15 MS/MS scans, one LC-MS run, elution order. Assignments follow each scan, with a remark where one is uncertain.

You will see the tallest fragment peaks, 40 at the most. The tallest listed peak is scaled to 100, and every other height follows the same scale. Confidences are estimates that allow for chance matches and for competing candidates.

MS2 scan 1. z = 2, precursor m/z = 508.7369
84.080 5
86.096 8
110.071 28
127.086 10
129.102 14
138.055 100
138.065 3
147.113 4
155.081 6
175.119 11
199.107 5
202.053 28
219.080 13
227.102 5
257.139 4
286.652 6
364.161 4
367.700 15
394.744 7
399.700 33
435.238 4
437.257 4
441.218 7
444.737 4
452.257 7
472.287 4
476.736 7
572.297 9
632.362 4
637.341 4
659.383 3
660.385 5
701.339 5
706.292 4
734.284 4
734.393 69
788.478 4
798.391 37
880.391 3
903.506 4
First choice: AM(ox)PEHIM(ox)R (0.99)
Assigned peaks: 86.096 -> L/I immonium | 110.071 -> H immonium | 155.081 -> b2-CH4SO | 175.119 -> y1 | 219.080 -> b2 | 286.652 -> y4++ | 364.161 -> internal PEH | 367.700 -> y6-CH4SO++ | 399.700 -> y6++ | 435.238 -> y3 | 476.736 -> precursor-CH4SO++ | 572.297 -> y4 | 637.341 -> y5-CH4SO | 701.339 -> y5 | 734.393 -> y6-CH4SO | 798.391 -> y6

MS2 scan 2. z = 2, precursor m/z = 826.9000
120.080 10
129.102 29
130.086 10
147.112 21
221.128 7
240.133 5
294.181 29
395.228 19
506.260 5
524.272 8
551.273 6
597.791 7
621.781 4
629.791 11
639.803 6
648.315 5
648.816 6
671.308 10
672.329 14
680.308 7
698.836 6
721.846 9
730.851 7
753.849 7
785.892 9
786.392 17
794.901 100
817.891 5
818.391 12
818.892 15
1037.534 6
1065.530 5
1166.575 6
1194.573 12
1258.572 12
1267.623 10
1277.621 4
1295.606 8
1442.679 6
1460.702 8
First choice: KEEERPNM(ox)VETFK (0.90)
Assigned peaks: 120.080 -> F immonium | 129.102 -> y1-H2O | 130.086 -> y1-NH3 | 147.112 -> y1 | 240.133 -> b2-H2O | 294.181 -> y2 | 395.228 -> y3 | 506.260 -> y4-H2O | 524.272 -> y4 | 629.791 -> b10++ | 671.308 -> b11-H2O++ | 672.329 -> b5 | 680.308 -> b11++ | 753.849 -> b12++ | 794.901 -> precursor-CH4SO++ | 817.891 -> precursor-H2O++ | 818.391 -> precursor-NH3++ | 818.892 -> precursor-NH3++ iso1 | 1065.530 -> b9-CH4SO | 1194.573 -> b10-CH4SO | 1258.572 -> b10 | 1460.702 -> y12-CH4SO

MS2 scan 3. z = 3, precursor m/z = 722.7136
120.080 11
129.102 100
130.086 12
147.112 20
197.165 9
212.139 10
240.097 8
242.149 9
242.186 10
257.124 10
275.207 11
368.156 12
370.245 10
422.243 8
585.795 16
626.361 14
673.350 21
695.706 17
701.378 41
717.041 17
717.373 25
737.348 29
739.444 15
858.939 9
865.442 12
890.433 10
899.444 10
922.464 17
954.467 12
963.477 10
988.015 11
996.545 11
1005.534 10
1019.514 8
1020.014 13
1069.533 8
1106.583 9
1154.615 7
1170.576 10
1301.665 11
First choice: LVIIGNEFDM(ox)AHALKTSYK (0.60)
Assigned peaks: 120.080 -> F immonium | 129.102 -> y1-H2O | 130.086 -> y1-NH3 | 147.112 -> y1 | 626.361 -> y5 | 701.378 -> precursor-CH4SO+++ | 717.041 -> precursor-NH3+++ | 717.373 -> precursor-NH3+++ iso1 | 739.444 -> b7

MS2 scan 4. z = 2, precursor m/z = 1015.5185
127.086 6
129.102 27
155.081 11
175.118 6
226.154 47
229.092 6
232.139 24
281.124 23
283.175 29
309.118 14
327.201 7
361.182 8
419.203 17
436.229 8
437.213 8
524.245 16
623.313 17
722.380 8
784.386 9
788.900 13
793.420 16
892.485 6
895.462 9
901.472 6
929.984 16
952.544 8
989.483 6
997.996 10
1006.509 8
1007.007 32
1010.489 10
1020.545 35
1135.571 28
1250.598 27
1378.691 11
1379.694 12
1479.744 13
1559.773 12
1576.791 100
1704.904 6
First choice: GNGPKPTKDDQVAVVYEGR (0.99)
Assigned peaks: 127.086 -> internal GP-CO | 155.081 -> internal GP | 175.118 -> y1 | 226.154 -> internal PK | 229.092 -> b3 | 232.139 -> y2 | 283.175 -> internal GPK | 309.118 -> b4-NH3 | 327.201 -> internal KPT | 361.182 -> y3 | 436.229 -> b5-H2O | 437.213 -> b5-NH3 | 524.245 -> y4 | 623.313 -> y5 | 722.380 -> y6 | 788.900 -> y14++ | 793.420 -> y7 | 892.485 -> y8 | 895.462 -> b9 | 901.472 -> y16++ | 929.984 -> y17++ | 1006.509 -> precursor-H2O++ | 1007.007 -> precursor-NH3++ | 1010.489 -> b10 | 1020.545 -> y9 | 1135.571 -> y10 | 1250.598 -> y11 | 1378.691 -> y12 | 1379.694 -> y12 iso1 | 1479.744 -> y13 | 1559.773 -> y14-NH3 | 1576.791 -> y14

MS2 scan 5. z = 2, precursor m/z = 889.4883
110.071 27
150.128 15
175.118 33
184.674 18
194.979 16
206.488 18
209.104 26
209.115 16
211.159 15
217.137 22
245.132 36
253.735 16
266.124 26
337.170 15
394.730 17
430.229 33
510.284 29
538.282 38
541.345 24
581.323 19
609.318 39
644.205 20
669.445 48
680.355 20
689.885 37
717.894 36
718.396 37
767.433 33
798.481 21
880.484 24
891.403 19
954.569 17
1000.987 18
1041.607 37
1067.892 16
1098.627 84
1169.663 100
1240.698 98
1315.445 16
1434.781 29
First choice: MLVGHAAGSGVEKPVAVR (0.99)
Assigned peaks: 110.071 -> H immonium | 175.118 -> y1 | 209.104 -> internal HA | 217.137 -> a2 | 245.132 -> b2 | 266.124 -> internal GHA | 510.284 -> a5 | 538.282 -> b5 | 541.345 -> y5 | 581.323 -> a6 | 609.318 -> b6 | 669.445 -> y6 | 680.355 -> b7 | 717.894 -> y15++ | 718.396 -> y15++ iso1 | 767.433 -> y16++ | 798.481 -> y7 | 880.484 -> precursor-H2O++ | 954.569 -> y9 | 1041.607 -> y10 | 1098.627 -> y11 | 1169.663 -> y12 | 1240.698 -> y13 | 1434.781 -> y15

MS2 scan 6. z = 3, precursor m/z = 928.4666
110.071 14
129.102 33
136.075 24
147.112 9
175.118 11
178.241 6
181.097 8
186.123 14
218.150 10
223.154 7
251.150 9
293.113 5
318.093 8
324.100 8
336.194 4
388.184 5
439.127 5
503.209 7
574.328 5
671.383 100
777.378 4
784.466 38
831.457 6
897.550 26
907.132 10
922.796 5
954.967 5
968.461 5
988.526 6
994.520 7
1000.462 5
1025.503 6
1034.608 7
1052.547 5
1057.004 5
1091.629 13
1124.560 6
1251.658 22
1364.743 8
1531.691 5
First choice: GKSDDLEGM(ox)KENVIC(cam)GHLIPAGTGLR (0.90)
Assigned peaks: 110.071 -> H immonium | 175.118 -> y1 | 186.123 -> b2 | 223.154 -> internal HL-CO | 251.150 -> internal HL | 318.093 -> internal SDD | 336.194 -> y7++ | 388.184 -> b4 | 503.209 -> b5 | 574.328 -> y6 | 671.383 -> y7 | 784.466 -> y8 | 897.550 -> y9 | 907.132 -> precursor-CH4SO+++ | 922.796 -> precursor-NH3+++ | 1000.462 -> b18++ | 1034.608 -> y10 | 1057.004 -> b19++ | 1091.629 -> y11 | 1251.658 -> y12 | 1364.743 -> y13

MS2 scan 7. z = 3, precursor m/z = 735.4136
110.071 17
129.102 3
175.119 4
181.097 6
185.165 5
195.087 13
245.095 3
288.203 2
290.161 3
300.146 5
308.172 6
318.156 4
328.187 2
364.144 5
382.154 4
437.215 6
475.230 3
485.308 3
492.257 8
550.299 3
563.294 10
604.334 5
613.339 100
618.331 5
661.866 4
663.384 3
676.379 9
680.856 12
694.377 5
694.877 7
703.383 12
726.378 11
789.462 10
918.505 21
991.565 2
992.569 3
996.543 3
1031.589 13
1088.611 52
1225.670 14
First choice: VIDITEDKVKVDLNHPLAGK (0.60)
Assigned peaks: 110.071 -> H immonium | 129.102 -> y1-H2O | 185.165 -> a2 | 328.187 -> b3 | 485.308 -> y5 | 996.543 -> y18++

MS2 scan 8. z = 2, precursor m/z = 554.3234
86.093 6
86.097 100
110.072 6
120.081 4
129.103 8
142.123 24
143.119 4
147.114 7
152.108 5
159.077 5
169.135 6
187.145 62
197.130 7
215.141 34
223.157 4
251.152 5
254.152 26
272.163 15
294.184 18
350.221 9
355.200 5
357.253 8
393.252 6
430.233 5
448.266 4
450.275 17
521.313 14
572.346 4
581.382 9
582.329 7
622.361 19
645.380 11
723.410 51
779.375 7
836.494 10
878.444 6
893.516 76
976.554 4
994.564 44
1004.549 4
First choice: ITGLTTAGVFK (0.99)
Assigned peaks: 86.097 -> L/I immonium | 120.081 -> F immonium | 129.103 -> y1-H2O | 147.114 -> y1 | 159.077 -> internal TG | 187.145 -> a2 | 197.130 -> b2-H2O | 215.141 -> b2 | 254.152 -> b3-H2O | 272.163 -> b3 | 294.184 -> y2 | 393.252 -> y3 | 450.275 -> y4 | 521.313 -> y5 | 622.361 -> y6 | 723.410 -> y7 | 836.494 -> y8 | 893.516 -> y9 | 976.554 -> y10-H2O | 994.564 -> y10

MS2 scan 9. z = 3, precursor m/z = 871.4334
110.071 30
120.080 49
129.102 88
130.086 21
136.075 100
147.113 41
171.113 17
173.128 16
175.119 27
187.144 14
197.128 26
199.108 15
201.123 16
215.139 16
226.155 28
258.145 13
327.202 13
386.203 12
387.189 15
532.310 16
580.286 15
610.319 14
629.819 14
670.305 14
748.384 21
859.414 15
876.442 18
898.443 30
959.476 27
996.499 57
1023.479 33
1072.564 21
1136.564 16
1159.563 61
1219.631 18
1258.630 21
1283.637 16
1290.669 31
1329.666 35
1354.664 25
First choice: KPTPADATVDYVAFLM(ox)QSEKQEK (0.99)
Assigned peaks: 120.080 -> F immonium | 129.102 -> y1-H2O | 130.086 -> y1-NH3 | 136.075 -> Y immonium | 147.113 -> y1 | 171.113 -> internal VA | 173.128 -> internal TV-CO | 199.108 -> internal PT | 201.123 -> internal TV | 226.155 -> b2 | 258.145 -> y2-H2O | 327.202 -> b3 | 386.203 -> y3-H2O | 387.189 -> y3-NH3 | 532.310 -> y4 | 580.286 -> b11++ | 610.319 -> b6 | 629.819 -> b12++ | 748.384 -> y6 | 859.414 -> y7-NH3 | 876.442 -> y7 | 959.476 -> y8-CH4SO | 996.499 -> b10 | 1023.479 -> y8 | 1072.564 -> y9-CH4SO | 1136.564 -> y9 | 1159.563 -> b11 | 1219.631 -> y10-CH4SO | 1258.630 -> b12 | 1283.637 -> y10 | 1290.669 -> y11-CH4SO | 1329.666 -> b13 | 1354.664 -> y11

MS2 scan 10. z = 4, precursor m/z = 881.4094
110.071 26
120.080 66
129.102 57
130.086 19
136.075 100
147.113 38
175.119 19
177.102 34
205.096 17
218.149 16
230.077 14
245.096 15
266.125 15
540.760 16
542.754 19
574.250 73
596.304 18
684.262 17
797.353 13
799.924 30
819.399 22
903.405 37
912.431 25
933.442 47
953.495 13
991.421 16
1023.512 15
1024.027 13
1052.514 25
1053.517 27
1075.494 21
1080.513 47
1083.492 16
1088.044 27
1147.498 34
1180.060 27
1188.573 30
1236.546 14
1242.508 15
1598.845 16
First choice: LRDTFGENFIGVGIHQFNQSDPM(ox)FC(cam)TNYAK (0.90)
Assigned peaks: 110.071 -> H immonium | 120.080 -> F immonium | 129.102 -> y1-H2O | 130.086 -> y1-NH3 | 136.075 -> Y immonium | 147.113 -> y1 | 177.102 -> internal FG-CO | 205.096 -> internal FG | 218.149 -> y2 | 245.096 -> internal PM(ox) | 266.125 -> internal HQ | 540.760 -> b9++ | 574.250 -> y9++ | 596.304 -> y5 | 819.399 -> b7 | 903.405 -> y7 | 933.442 -> b8 | 1023.512 -> b18++ | 1052.514 -> a9 | 1053.517 -> a9 iso1 | 1080.513 -> b9 | 1083.492 -> y9-CH4SO | 1147.498 -> y9 | 1180.060 -> b21-NH3++ | 1188.573 -> b21++

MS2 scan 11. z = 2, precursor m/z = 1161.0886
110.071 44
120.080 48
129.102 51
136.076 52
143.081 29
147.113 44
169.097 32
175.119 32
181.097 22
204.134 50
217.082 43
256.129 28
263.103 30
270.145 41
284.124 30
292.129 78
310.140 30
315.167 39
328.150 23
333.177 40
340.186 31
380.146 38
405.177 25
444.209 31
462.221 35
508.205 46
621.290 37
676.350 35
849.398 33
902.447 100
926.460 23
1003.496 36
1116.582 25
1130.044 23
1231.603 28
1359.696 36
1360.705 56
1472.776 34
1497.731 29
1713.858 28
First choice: SEYQLEVIKDLTPETLEEGK (0.99)
Assigned peaks: 129.102 -> y1-H2O | 136.076 -> Y immonium | 147.113 -> y1 | 204.134 -> y2 | 217.082 -> b2 | 292.129 -> internal YQ | 310.140 -> internal TPE-H2O | 315.167 -> y3-H2O | 328.150 -> internal TPE | 333.177 -> y3 | 380.146 -> b3 | 444.209 -> y4-H2O | 462.221 -> y4 | 508.205 -> b4 | 621.290 -> b5 | 676.350 -> y6 | 849.398 -> b7 | 902.447 -> y8 | 1003.496 -> y9 | 1116.582 -> y10 | 1231.603 -> y11 | 1359.696 -> y12 | 1360.705 -> y12 iso1 | 1472.776 -> y13

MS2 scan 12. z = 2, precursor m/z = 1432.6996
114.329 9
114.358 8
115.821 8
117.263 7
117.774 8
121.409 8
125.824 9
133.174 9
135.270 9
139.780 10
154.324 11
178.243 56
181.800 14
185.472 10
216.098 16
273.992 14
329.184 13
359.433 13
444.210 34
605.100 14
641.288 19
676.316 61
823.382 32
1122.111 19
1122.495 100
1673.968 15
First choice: NTIDVSQPTTWIISSVPSDFPESTDK (0.60)
Assigned peaks: 216.098 -> b2 | 329.184 -> b3 | 444.210 -> b4 | 676.316 -> y6 | 823.382 -> y7 | 1122.495 -> y10

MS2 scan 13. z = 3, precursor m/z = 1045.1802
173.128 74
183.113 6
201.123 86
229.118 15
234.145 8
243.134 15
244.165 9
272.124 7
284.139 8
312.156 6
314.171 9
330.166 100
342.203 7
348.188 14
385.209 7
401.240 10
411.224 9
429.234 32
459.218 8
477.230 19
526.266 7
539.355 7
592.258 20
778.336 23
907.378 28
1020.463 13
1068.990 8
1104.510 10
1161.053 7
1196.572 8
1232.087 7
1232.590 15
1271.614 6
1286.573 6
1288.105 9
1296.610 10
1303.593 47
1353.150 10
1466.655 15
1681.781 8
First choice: SLEVIEAALAGFNHSKYPWIEWDENSK (0.99)
Assigned peaks: 173.128 -> a2 | 183.113 -> b2-H2O | 201.123 -> b2 | 229.118 -> internal EV | 234.145 -> y2 | 243.134 -> internal LE | 272.124 -> internal EAA | 284.139 -> internal PW | 312.156 -> b3-H2O | 314.171 -> internal IEA | 330.166 -> b3 | 342.203 -> internal LEV | 348.188 -> y3 | 385.209 -> internal IEAA | 401.240 -> a4 | 411.224 -> b4-H2O | 429.234 -> b4 | 459.218 -> y4-H2O | 477.230 -> y4 | 526.266 -> internal PWIE | 592.258 -> y5 | 778.336 -> y6 | 907.378 -> y7 | 1020.463 -> y8 | 1068.990 -> y17++ | 1104.510 -> y18++ | 1161.053 -> y19++ | 1196.572 -> y20++ | 1232.087 -> y21++ | 1232.590 -> y21++ iso1 | 1286.573 -> y10-NH3 | 1288.105 -> y22-NH3++ | 1296.610 -> y22++ | 1303.593 -> y10 | 1353.150 -> y23++ | 1466.655 -> y11 | 1681.781 -> y13

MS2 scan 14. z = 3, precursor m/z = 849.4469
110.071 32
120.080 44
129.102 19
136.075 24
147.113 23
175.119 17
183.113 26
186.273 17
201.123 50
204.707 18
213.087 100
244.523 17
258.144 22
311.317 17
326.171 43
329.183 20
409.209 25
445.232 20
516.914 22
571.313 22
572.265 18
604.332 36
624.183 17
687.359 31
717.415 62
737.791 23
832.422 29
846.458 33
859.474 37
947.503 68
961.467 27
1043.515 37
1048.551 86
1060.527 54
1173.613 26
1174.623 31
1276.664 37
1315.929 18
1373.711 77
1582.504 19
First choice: EVNDDKLFVLPDITTELSQLEK (0.90)
Assigned peaks: 120.080 -> F immonium | 129.102 -> y1-H2O | 147.113 -> y1 | 201.123 -> a2 | 213.087 -> internal PD | 258.144 -> y2-H2O | 326.171 -> internal LPD | 329.183 -> internal LSQ | 445.232 -> internal ITTE | 604.332 -> y5 | 687.359 -> y12++ | 717.415 -> y6 | 846.458 -> y7 | 947.503 -> y8 | 961.467 -> b8 | 1043.515 -> b9-NH3 | 1048.551 -> y9 | 1060.527 -> b9 | 1173.613 -> b10 | 1174.623 -> b10 iso1 | 1276.664 -> y11 | 1373.711 -> y12

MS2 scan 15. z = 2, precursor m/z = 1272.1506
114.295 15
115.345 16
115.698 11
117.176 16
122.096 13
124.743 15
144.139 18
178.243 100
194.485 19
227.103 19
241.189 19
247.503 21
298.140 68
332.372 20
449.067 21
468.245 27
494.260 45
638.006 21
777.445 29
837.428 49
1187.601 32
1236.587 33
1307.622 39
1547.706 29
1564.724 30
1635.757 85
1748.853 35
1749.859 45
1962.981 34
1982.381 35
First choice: VAPEALTLLAQEAFHDC(cam)EFLLR (0.90)
Assigned peaks: 227.103 -> internal PE | 298.140 -> internal APE | 468.245 -> b5 | 777.445 -> b8-H2O | 837.428 -> y6 | 1236.587 -> y9 | 1307.622 -> y10 | 1547.706 -> y12-NH3 | 1564.724 -> y12 | 1635.757 -> y13 | 1748.853 -> y14 | 1749.859 -> y14 iso1 | 1962.981 -> y16

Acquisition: The origin of the sample is Prevotella intermedia ATCC 25611 = DSM 20706. Sample details: strain: ATCC 25611; medium: brain-heart infusion and tryptic soy broth with hemin, vitamin K and cysteine; time: 24 h growth. The protease used was trypsin. The instrument in this experiment was Orbitrap Fusion Lumos.